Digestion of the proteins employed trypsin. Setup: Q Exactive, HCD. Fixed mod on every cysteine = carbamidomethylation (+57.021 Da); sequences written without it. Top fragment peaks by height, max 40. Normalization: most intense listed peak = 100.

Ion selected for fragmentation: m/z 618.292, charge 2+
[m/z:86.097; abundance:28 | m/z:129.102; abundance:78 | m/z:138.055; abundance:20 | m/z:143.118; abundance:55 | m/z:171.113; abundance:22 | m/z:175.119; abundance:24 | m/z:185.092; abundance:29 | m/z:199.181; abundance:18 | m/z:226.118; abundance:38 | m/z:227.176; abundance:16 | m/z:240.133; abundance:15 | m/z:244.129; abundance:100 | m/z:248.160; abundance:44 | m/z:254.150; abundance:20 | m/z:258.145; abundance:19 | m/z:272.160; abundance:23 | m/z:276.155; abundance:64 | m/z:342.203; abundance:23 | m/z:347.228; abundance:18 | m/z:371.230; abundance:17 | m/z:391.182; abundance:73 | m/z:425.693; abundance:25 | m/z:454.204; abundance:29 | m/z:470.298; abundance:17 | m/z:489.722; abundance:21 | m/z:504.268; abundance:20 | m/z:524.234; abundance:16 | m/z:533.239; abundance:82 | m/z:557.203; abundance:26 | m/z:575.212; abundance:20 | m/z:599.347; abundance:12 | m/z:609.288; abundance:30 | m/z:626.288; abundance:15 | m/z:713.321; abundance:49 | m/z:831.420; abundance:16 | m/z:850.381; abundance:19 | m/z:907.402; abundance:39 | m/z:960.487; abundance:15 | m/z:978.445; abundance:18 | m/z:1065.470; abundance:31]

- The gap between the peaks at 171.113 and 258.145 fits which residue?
  They sit 87.032 apart, and that matches serine (S) (residue mass 87.032).

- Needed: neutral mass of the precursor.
  The value is 1234.569 Da, the product of (m/z − 1.00728) and 2.

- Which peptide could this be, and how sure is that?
  #1 GISAGHSSNSYR (99%)

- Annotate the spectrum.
  86.097 is imm(L/I); 143.118 is a(2); 171.113 is b(2); 175.119 is y(1); 240.133 is b(3)-H2O; 254.150 is int. ISA-H2O; 258.145 is b(3); 272.160 is int. ISA; 425.693 is y(7)(2+); 454.204 is y(8)(2+); 489.722 is y(9)(2+); 524.234 is y(10)-H2O(2+); 533.239 is y(10)(2+); 609.288 is parent-H2O(2+); 626.288 is y(5); 713.321 is y(6); 850.381 is y(7); 907.402 is y(8); 978.445 is y(9); 1065.470 is y(10)

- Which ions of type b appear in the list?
  b2 and b3.